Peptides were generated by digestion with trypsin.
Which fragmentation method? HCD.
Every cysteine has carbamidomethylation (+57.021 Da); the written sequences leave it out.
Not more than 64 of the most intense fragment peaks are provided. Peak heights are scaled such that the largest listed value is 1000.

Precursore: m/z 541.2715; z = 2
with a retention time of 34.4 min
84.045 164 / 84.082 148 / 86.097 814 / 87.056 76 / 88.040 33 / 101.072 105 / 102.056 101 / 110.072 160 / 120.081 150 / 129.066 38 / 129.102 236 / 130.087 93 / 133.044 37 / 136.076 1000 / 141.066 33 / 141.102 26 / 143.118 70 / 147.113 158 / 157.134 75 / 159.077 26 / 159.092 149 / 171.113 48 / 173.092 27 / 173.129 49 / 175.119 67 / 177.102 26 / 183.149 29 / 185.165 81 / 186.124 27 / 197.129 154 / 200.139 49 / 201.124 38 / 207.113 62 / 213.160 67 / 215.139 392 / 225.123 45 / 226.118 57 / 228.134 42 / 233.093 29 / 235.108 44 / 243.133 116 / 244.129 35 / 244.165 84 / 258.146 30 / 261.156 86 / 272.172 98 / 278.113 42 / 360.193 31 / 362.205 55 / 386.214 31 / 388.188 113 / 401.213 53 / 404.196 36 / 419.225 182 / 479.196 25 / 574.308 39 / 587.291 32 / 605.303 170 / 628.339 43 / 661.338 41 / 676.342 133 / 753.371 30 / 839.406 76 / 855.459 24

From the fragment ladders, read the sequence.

The 2+ precursor at m/z 541.2715 corresponds to a neutral mass of 1080.528 Da.

y series, C-terminal residue first, counted from water plus a proton (19.018):
y1 147.113: +128.095 = K
y2 261.156: +114.043 = N
y3 362.205: +101.049 = T
y4 419.225: +57.020 = G
y5 605.303: +186.078 = W
y6 676.342: +71.039 = A
y7 839.406: +163.064 = Y
Difference between MH+ and the last y ion: 242.13 = a gap, perhaps E + L/I, or K + N

Reading, N- to C-terminus: [242.13]YAWGTNK (unresolved stretches are given as masses).

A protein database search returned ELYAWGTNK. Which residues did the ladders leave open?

242.13: EL, 242.127 by calculation
The whole peptide comes to 1080.524 Da, against 1080.528 measured.

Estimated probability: 0.99
Fragment assignments:
  147.113 y1
  261.156 y2
  362.205 y3
  419.225 y4
  605.303 y5
  676.342 y6
  839.406 y7
  243.133 b2
  129.102 y1-H2O
  130.087 y1-NH3
  244.129 y2-NH3
  401.213 y4-H2O
  587.291 y5-H2O
  225.123 b2-H2O
  388.188 b3-H2O
  102.056 a1
  215.139 a2
  141.066 internal GT-H2O
  159.077 internal GT
  207.113 internal YA-CO
  235.108 internal YA
  84.045 imm(E-H2O)
  84.082 imm(K-NH3)
  86.097 imm(L/I)
  87.056 imm(N)
  136.076 imm(Y)
  159.092 imm(W)